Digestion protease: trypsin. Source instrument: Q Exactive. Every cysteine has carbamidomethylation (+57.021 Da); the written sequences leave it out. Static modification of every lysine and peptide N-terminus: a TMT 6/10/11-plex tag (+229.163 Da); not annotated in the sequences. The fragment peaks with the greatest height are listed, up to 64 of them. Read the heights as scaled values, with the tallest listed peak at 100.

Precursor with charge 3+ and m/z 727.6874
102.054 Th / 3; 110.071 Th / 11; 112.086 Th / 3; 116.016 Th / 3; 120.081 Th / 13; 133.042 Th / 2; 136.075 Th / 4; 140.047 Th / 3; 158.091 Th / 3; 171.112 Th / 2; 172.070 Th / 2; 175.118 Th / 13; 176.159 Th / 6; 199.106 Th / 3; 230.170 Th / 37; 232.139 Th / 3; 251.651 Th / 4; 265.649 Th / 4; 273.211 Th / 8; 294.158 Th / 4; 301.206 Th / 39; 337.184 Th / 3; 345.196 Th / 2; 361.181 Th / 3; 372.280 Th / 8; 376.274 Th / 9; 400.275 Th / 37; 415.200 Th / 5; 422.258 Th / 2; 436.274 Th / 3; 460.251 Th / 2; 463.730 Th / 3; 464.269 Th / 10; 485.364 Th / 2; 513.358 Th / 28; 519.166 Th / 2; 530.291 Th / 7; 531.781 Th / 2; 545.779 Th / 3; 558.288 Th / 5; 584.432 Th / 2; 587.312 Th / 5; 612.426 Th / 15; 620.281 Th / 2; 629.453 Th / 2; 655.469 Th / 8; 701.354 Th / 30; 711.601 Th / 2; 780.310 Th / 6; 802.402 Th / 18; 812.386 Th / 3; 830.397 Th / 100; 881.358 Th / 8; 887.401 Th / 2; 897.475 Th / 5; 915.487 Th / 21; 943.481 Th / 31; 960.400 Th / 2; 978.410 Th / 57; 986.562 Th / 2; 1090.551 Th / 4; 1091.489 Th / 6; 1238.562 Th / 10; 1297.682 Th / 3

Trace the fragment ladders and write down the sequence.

The precursor has m/z 727.6874 and charge 3+, which gives a neutral mass of 2180.040 Da.

y series from the C-terminal end, starting value H2O + H+ (19.018):
y1 175.118: +156.100 = R
y 361.181: +186.063 = a mass that would fit W, or A + D, or E + G
y 460.251: +99.070 = V
y 620.281: +160.030 = C(+57.02)
y 780.310: +160.029 = C(+57.02)
y 881.358: +101.048 = T
y 978.410: +97.052 = P
y 1091.489: +113.079 = L/I
y 1238.562: +147.073 = F
From the last y ion to the intact peptide (MH+): 942.49 = a gap, left open

The b ions, taken from the N-terminus, build up from a proton (1.007):
b2 530.291: +529.284 = a mass that would fit H + Y, or N + W, after taking off the terminal +229.16
b3 587.312: +57.021 = G
b4 701.354: +114.042 = N
b5 830.397: +129.043 = E
b6 943.481: +113.084 = L/I
b7 1090.551: +147.070 = F

Together the steps give <gap 529.284>GNELFLPTCCV<gap 186.063>R, with each open stretch written as its mass. I and L are not distinguished.

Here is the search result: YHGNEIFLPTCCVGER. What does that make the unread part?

(+229.16)-YH accounts for the 529.284 gap (calc. 529.285).
GE accounts for the 186.063 gap (calc. 186.064).
Total: 2180.035 Da calculated, 2180.040 Da from the precursor.

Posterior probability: 0.99
Fragment ions: immonium E at 102.054 | immonium H at 110.071 | immonium R-NH3 at 112.086 | immonium F at 120.081 | immonium C(cam) at 133.042 | immonium Y at 136.075 | y1-NH3 at 158.091 | PT-CO internal at 171.112 | GN internal at 172.070 | y1 at 175.118 | PT internal at 199.106 | whole tag at 230.170 | b2 2+ at 265.649 | b3 2+ at 294.158 | y3 at 361.181 | y4 at 460.251 | b6-NH3 2+ at 463.730 | PTCC internal at 519.166 | b2 at 530.291 | b7 2+ at 545.779 | b3 at 587.312 | y5 at 620.281 | b4 at 701.354 | y6 at 780.310 | a5 at 802.402 | b5-H2O at 812.386 | b5 at 830.397 | y7 at 881.358 | a6 at 915.487 | b6 at 943.481 | y8-H2O at 960.400 | y8 at 978.410 | b7 at 1090.551 | y9 at 1091.489 | y10 at 1238.562